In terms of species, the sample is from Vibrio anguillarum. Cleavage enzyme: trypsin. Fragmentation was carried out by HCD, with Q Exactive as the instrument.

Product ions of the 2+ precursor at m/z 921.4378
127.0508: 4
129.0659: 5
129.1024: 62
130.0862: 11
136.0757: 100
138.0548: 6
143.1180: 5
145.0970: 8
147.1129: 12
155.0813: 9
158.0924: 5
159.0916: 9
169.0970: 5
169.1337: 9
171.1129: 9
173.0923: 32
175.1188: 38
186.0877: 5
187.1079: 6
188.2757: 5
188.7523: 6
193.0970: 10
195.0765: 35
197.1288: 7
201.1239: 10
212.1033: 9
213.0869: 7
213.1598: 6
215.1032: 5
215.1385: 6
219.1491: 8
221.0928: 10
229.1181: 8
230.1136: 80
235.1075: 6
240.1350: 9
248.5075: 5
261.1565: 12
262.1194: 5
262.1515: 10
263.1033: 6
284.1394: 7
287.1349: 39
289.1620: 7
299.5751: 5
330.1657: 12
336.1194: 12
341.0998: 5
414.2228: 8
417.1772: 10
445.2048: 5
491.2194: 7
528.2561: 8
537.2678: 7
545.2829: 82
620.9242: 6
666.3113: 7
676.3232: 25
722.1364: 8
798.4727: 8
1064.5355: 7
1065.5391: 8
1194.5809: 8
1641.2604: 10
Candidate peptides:
* TQGYDVNFQIMPWSR: 0.99
Chemical formula: C83H120N22O24S; Calculated monoisotopic mass: 1840.8567 Da; Precursor error: +2.4 ppm; Matched intensity: 54%; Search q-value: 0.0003; Residues whose order the peaks leave open: T1-Q2, Y4-N7, F8-I10, P12-W13
Matched peaks: y1 = 175.1188, y2 = 262.1515, y4 = 545.2829, y5 = 676.3232, y8 = 1064.5355, b2 = 230.1136, b3 = 287.1349, y1-NH3 = 158.0924, y4-NH3 = 528.2561, b2-H2O = 212.1033, b2-NH3 = 213.0869, QG internal = 186.0877, DV-CO internal = 187.1079, GY-CO internal = 193.0970, DV internal = 215.1032, GY internal = 221.0928, NF internal = 262.1194, PW internal = 284.1394, GYD internal = 336.1194, Imm-Y = 136.0757, Imm-W = 159.0916, y8 M+1 = 1065.5391